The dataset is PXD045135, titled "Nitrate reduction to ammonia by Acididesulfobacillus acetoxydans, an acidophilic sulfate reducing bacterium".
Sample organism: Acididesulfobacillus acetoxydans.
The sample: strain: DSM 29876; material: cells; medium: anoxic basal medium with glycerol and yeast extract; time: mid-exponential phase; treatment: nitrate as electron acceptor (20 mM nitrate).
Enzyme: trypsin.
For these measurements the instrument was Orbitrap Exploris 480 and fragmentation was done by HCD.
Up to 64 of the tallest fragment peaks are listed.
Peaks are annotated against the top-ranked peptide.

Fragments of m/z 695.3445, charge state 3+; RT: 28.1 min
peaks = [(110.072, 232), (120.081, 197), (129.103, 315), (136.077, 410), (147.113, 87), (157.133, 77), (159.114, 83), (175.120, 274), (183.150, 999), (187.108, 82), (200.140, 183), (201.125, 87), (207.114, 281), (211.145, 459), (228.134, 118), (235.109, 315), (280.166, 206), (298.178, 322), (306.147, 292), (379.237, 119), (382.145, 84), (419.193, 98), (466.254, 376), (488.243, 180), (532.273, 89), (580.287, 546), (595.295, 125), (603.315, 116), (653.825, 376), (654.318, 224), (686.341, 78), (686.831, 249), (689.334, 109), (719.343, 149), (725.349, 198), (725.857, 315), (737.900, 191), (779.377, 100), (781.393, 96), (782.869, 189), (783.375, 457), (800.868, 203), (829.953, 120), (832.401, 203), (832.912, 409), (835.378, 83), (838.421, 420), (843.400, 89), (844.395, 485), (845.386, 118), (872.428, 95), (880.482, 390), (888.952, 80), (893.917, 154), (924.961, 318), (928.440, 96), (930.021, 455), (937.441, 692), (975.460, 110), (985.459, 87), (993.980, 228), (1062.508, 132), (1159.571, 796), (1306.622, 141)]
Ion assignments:
  175.120 y1+
  466.254 y4+
  595.295 y5+
  781.393 y7+
  838.421 y8+
  975.460 y9+
  488.243 y9++
  1062.508 y10+
  1159.571 y11+
  580.287 y11++
  1306.622 y12+
  653.825 y12++
  719.343 y13++
  800.868 y14++
  844.395 y15++
  893.917 y16++
  937.441 y17++
  993.980 y18++
  211.145 b2+
  298.178 b3+
  835.378 y15-H2O++
  928.440 y17-H2O++
  985.459 y18-NH3++
  280.166 b3-H2O+
  379.237 b4-H2O+
  686.831 b13-H2O++
  183.150 a2+
  689.334 precursor-H2O+++
  159.114 int. SV-CO
  187.108 int. SV
  201.125 int. LS
  382.145 int. SYM
  110.072 imm(H)
  120.081 imm(F)
  136.077 imm(Y)
Ranked matches:
1) PLSVSYMFPSHGSVEPGHR	99%
Molecular formula: C93H138N26O27S | Monoisotopic mass: 2082.9945 Da | Precursor mass error: +8.2 ppm | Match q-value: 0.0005 | Observed mass: 2083.012 Da | Residues the ladder does not order: S13-V14, P16-H18